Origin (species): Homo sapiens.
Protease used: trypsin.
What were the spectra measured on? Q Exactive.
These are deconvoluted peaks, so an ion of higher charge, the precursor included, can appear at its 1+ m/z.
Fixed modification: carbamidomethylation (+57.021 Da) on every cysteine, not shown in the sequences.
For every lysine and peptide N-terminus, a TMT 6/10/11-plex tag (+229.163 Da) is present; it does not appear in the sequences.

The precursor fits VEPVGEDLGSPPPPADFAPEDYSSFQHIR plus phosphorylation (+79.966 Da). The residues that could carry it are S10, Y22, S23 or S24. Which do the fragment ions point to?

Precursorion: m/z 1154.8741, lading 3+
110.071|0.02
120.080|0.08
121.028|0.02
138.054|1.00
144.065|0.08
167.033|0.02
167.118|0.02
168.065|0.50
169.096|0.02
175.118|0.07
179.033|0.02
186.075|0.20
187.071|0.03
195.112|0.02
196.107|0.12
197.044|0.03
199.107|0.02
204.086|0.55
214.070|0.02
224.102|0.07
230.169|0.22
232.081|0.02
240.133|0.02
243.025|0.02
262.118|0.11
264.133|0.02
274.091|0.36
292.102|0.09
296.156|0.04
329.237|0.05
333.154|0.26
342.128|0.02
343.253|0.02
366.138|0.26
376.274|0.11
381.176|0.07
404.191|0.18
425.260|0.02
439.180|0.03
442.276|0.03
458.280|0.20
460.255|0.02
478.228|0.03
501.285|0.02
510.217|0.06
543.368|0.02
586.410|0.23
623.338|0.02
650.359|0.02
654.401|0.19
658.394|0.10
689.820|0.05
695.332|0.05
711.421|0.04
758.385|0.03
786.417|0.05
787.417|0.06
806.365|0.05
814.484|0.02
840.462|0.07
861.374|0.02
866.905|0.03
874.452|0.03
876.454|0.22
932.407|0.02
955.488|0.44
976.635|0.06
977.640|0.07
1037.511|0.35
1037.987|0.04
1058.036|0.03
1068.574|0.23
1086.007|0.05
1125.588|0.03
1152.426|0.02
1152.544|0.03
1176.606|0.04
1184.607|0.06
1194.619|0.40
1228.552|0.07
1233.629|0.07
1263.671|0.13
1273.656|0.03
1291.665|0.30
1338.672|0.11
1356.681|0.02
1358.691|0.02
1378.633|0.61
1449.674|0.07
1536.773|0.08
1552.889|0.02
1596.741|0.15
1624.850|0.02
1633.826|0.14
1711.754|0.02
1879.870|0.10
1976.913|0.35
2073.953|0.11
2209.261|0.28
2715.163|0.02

For y8 at 1037.511, y11 at 1378.633 and y17 at 1976.913, S10 gives a match and placement on Y22 gives none. On the basis of y8 at 1037.511, y11 at 1378.633 and y17 at 1976.913, the site that fits is S10, not S23. The evidence from y8 at 1037.511, y11 at 1378.633 and y17 at 1976.913 fits S10 and not S24. So it is S10: VEPVGEDLGS[+79.9663]PPPPADFAPEDYSSFQHIR.

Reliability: very strong
Marked peaks:
m/z 110.071: Imm-H
m/z 120.080: Imm-F
m/z 175.118: y1
m/z 230.169: cleaved tag
m/z 329.237: b1
m/z 342.128: internal PED
m/z 381.176: internal PPAD
m/z 425.260: y3
m/z 458.280: b2
m/z 460.255: internal PPPPA
m/z 478.228: internal PPPAD
m/z 654.401: b4
m/z 689.820: y11^2
m/z 711.421: b5
m/z 787.417: y6
m/z 840.462: b6
m/z 874.452: y7
m/z 955.488: b7
m/z 1037.511: y8
m/z 1068.574: b8
m/z 1086.007: y19^2
m/z 1125.588: b9
m/z 1152.544: y9
m/z 1194.619: b10-H3PO4
m/z 1291.665: b11-H3PO4
m/z 1378.633: y11
m/z 1449.674: y12
m/z 1596.741: y13
m/z 1711.754: y14
m/z 1879.870: y16
m/z 1976.913: y17
m/z 2073.953: y18